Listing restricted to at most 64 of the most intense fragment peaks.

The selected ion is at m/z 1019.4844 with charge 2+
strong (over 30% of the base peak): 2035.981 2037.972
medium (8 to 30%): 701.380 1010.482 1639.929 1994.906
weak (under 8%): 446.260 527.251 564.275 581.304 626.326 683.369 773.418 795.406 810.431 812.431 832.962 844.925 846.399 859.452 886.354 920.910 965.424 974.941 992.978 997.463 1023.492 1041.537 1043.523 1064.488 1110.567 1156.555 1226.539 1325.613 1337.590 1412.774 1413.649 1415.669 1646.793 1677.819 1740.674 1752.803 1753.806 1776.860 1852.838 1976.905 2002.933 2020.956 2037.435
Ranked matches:
- GQVGGQVSVEVDSAPGTDLAK, carrying an aluminium ion in place of three protons (+23.958 Da) at an undetermined site: 90%
From protein: Keratin, type I cytoskeletal 19 (KRT19, P08727)
Taxon: Homo sapiens
Measured neutral mass: 2036.954 Da
Ion assignments:
446.26  y4
701.38  y7 +PGT
859.45  y9 +SA
1226.54  y12 +E(+23.96)VD
1325.61  y13 +V
1753.81  y18
527.25  b6
626.33  b7 +V
812.43  b9 +SV
965.42  b10 +E(+23.96)
1064.49  b11 +V
1337.59  b14 +DSA
683.37  y7-H2O
795.41  b9-NH3
1010.48  precursor-H2O²⁺
2037.97  precursor

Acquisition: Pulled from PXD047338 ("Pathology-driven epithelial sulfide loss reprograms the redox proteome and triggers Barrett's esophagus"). The sample was obtained from Homo sapiens. Experimental condition: material: esophageal biopsy. The protease here was trypsin. Spectra from timsTOF Pro 2.